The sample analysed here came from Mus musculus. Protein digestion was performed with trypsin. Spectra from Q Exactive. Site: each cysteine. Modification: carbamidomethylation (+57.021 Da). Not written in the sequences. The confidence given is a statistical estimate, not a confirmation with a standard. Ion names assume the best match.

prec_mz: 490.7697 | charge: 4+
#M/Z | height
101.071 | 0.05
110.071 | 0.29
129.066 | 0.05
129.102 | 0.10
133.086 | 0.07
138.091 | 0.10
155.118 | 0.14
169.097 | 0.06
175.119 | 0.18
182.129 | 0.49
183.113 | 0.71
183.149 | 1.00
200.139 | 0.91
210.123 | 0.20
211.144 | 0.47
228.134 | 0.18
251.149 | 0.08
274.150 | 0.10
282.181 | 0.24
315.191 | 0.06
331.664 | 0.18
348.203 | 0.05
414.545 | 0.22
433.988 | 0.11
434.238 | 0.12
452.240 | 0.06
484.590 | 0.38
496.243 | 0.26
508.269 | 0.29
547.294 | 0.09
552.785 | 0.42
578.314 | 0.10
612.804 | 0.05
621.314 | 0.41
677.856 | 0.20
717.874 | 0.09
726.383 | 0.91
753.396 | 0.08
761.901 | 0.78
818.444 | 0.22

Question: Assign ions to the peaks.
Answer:
183.149 → internal PI-CO
200.139 → a2
726.383 → y12(2+)
761.901 → y13(2+)
211.144 → internal PI
552.785 → y9(2+)
621.314 → y10(2+)
484.590 → y12(3+)
508.269 → y13(3+)
110.071 → Imm-H
496.243 → y8(2+)
282.181 → internal PIA
818.444 → y14(2+)
414.545 → y10(3+)
677.856 → y11(2+)
210.123 → b2-H2O
331.664 → y5(2+)
228.134 → b2
175.119 → y1
434.238 → y15(4+) isotope
433.988 → y15(4+)
578.314 → y15(3+)
274.150 → y4(2+)
547.294 → y4
717.874 → y12-NH3(2+)
251.149 → internal LH
169.097 → internal AP
452.240 → y11(3+)
348.203 → internal PLH
612.804 → y10-NH3(2+)
101.071 → a1

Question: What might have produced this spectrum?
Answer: QVPIAPLHLSLEDRSER, probability 0.99